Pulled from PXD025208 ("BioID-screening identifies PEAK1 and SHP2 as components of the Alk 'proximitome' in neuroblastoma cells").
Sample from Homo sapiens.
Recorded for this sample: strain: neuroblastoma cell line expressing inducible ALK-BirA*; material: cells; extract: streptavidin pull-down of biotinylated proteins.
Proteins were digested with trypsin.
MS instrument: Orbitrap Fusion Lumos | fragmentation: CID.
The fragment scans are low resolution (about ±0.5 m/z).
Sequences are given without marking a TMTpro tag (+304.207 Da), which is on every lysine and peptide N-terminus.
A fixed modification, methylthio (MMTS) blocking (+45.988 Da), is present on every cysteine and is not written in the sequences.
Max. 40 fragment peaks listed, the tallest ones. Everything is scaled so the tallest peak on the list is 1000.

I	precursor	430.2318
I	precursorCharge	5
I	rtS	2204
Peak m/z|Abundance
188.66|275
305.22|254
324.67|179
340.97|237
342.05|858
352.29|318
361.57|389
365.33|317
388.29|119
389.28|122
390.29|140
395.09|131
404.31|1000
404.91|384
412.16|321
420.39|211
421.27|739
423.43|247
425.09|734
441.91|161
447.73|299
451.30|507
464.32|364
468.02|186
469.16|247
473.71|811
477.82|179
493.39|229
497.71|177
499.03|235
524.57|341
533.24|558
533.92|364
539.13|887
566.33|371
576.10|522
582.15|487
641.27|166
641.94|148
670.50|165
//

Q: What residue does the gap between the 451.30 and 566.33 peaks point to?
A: Gap of 115.03 observed, consistent with residue mass 115.03 for aspartate (D).

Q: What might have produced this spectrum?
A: VEHHFQQAHYDK - 0.99

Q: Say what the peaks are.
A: 447.73 [y8^3+] | 451.30 [y1] | 473.71 [b9^3+] | 477.82 [b5^2+] | 493.39 [y9^3+] | 533.24 [b2 or y6^2+] | 539.13 [y10^3+] | 566.33 [y2] | 582.15 [y11^3+] | 641.27 [b8^2+] | 670.50 [b3]

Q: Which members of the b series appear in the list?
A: b3, b5, b8 and b9.